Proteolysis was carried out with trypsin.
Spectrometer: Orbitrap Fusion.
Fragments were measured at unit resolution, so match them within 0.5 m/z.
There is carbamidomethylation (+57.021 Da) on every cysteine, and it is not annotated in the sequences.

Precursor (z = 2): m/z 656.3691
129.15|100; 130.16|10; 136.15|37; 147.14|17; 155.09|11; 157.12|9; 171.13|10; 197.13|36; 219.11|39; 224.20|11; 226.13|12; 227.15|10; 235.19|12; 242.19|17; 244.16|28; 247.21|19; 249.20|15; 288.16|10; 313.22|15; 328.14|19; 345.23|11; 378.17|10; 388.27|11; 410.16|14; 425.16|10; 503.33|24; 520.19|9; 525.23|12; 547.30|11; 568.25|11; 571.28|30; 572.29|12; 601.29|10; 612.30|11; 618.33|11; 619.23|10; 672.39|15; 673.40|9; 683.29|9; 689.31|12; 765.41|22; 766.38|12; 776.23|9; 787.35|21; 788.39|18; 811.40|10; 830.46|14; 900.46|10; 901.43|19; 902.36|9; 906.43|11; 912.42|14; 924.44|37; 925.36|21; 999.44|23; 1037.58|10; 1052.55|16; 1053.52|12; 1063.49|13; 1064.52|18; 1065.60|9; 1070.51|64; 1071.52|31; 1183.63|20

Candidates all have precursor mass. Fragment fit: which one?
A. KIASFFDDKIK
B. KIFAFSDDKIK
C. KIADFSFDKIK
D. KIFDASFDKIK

Which one? A, KIASFFDDKIK.

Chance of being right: 0.99
Identified fragments: 129.15 [y1-H2O+]; 147.14 [y1+]; 224.20 [b2-H2O+]; 242.19 [b2+]; 313.22 [b3+]; 388.27 [y3+]; 503.33 [y4+]; 547.30 [b5+]; 601.29 [y5-NH3+]; 618.33 [y5+]; 765.41 [y6+]; 766.38 [y6+ isotope]; 906.43 [b8-H2O+]; 912.42 [y7+]; 924.44 [b8+]; 925.36 [b8+ isotope]; 999.44 [y8+]; 1052.55 [b9+]; 1070.51 [y9+]; 1071.52 [y9+ isotope]; 1183.63 [y10+]